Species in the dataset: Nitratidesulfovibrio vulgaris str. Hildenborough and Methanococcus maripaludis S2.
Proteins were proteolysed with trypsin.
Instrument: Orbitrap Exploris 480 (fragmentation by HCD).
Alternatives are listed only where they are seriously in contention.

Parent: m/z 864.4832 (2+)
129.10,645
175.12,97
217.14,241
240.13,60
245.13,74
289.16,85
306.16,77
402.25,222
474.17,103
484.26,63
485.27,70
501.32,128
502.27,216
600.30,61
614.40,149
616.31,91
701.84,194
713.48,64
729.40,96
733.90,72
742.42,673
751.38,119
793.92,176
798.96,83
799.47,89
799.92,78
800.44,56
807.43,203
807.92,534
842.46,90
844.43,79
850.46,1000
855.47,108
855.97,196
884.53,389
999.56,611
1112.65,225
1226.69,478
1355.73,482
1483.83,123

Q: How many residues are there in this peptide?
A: Peptide length = 15 residues.

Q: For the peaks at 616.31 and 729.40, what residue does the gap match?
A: A gap of 113.09 fits leucine or isoleucine (L/I), residue mass 113.08.

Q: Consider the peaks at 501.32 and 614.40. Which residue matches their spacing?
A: Observed difference: 113.08. Matching residue: leucine or isoleucine (L/I). Residue mass: 113.08.

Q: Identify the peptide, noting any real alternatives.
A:
- MIKENIDGNVLVLNR, near certain, 99%

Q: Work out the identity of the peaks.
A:
m/z 742.42: y13²⁺
m/z 999.56: y9
m/z 1355.73: y12
m/z 1226.69: y11
m/z 884.53: y8
m/z 217.14: a2
m/z 1112.65: y10
m/z 402.25: y3
m/z 502.27: b4
m/z 855.97: p-NH3²⁺
m/z 614.40: y5
m/z 501.32: y4
m/z 1483.83: y13
m/z 855.47: p-H2O²⁺
m/z 175.12: y1
m/z 729.40: b6
m/z 616.31: b5
m/z 799.47: y14²⁺ iso1
m/z 289.16: y2
m/z 798.96: y14²⁺
m/z 844.43: b7
m/z 245.13: b2
m/z 733.90: y13-NH3²⁺
m/z 485.27: int(IKEN)
m/z 484.26: b4-H2O

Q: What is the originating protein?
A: UPF0285 protein MMP0642 (MMP0642, Q6LZI6, Methanococcus maripaludis), residues 283 to 297.